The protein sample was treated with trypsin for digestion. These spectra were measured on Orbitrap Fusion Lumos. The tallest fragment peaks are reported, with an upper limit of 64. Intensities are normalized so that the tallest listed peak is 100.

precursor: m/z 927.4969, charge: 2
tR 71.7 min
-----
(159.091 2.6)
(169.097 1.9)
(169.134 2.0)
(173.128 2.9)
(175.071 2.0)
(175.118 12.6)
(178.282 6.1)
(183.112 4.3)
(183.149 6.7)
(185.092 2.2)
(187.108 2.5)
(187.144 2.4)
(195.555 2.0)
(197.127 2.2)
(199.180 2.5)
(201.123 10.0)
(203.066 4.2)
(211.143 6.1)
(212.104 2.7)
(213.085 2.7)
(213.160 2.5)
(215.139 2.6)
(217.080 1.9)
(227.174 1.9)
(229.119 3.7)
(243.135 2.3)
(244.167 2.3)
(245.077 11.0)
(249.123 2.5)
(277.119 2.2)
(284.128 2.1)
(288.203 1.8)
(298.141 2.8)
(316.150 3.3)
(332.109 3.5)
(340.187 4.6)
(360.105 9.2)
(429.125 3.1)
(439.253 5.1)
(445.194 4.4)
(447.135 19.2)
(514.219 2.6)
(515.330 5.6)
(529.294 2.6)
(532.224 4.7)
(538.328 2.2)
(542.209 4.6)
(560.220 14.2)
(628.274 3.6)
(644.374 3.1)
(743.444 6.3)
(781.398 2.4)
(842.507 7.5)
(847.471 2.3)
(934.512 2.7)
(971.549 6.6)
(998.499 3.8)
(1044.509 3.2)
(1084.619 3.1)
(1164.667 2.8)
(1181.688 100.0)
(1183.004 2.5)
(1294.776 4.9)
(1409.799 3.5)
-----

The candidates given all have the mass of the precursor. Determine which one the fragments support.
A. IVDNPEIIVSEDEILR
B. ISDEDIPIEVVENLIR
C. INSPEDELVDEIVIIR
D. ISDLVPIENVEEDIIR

Answer: B, ISDEDIPIEVVENLIR. Number of matched b and y ions: 4 for A, 15 for B, 2 for C and 4 for D.

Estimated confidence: very strong, 99%
Identified fragments: 173.128 is a2 | 175.071 is int SD-CO | 175.118 is y1 | 183.112 is b2-H2O | 183.149 is int IP-CO | 199.180 is int LI-CO | 201.123 is b2 | 203.066 is int SD | 211.143 is int IP | 215.139 is int IE-CO | 217.080 is int DE-CO | 227.174 is int LI | 229.119 is int DI | 243.135 is int IE | 245.077 is int DE | 288.203 is y2 | 298.141 is b3-H2O | 316.150 is b3 | 332.109 is int SDE | 340.187 is int PIE | 360.105 is int DED | 439.253 is int DIPI | 445.194 is b4 | 447.135 is int SDED | 515.330 is y4 | 532.224 is a5 | 542.209 is b5-H2O | 560.220 is b5 | 644.374 is y5 | 743.444 is y6 | 842.507 is y7 | 971.549 is y8 | 1084.619 is y9 | 1164.667 is y10-NH3 | 1181.688 is y10 | 1294.776 is y11 | 1409.799 is y12